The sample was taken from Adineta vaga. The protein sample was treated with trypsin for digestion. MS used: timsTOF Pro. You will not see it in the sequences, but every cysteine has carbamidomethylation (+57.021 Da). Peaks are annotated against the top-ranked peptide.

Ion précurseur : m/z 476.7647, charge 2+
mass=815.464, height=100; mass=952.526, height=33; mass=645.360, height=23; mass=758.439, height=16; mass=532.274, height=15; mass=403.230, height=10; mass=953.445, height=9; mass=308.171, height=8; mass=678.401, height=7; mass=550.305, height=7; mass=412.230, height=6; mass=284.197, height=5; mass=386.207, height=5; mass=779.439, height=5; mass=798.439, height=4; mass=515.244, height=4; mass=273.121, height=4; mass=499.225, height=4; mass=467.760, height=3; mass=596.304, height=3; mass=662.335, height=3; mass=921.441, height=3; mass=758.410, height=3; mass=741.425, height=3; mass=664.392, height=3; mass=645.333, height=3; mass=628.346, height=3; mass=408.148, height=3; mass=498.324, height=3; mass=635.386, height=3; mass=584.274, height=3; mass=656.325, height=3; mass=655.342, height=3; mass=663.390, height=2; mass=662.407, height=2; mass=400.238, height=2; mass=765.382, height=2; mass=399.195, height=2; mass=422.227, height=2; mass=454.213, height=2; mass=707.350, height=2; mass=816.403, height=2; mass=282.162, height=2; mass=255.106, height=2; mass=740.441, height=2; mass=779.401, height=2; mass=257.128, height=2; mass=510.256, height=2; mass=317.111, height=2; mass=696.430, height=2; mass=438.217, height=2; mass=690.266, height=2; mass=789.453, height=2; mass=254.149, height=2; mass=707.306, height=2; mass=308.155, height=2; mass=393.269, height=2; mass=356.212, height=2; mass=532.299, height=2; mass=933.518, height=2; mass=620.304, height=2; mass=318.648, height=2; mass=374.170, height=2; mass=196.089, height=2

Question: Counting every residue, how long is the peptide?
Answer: Residue count: 8.

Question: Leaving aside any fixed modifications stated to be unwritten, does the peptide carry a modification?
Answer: Negative.

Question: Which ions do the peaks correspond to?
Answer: 403.230 = y3, 532.274 = y4, 645.360 = y5, 758.439 = y6, 815.464 = y7, 308.171 = b3, 550.305 = b5, 663.390 = b6, 273.121 = y2-NH3, 386.207 = y3-NH3, 515.244 = y4-NH3, 740.441 = y6-H2O, 741.425 = y6-NH3, 798.439 = y7-NH3, 635.386 = a6, 467.760 = prec-H2O++, 952.526 = prec, 284.197 = int. GLL

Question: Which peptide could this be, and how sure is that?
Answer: HGLLELDR, probability 99%